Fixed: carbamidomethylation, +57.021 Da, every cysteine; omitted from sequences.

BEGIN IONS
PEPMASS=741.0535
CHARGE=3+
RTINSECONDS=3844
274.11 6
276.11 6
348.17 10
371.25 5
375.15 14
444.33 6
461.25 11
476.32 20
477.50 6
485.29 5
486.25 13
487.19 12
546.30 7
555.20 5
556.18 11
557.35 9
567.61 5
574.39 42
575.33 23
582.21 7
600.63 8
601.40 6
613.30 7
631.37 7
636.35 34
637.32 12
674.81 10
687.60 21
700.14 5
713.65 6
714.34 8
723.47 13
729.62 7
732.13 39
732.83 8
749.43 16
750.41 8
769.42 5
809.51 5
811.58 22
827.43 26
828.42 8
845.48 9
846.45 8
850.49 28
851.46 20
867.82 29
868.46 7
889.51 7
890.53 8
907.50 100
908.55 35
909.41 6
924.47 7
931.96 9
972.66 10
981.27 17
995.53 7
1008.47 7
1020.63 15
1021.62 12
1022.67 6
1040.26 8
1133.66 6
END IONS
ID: unassigned
Measured neutral mass: 2220.139 Da

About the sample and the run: The specimen is from Cutibacterium granulosum DSM 20700. The protein sample was treated with trypsin for digestion. Setup: Orbitrap Fusion Lumos, CID. Fragment m/z values are accurate only to about 0.5.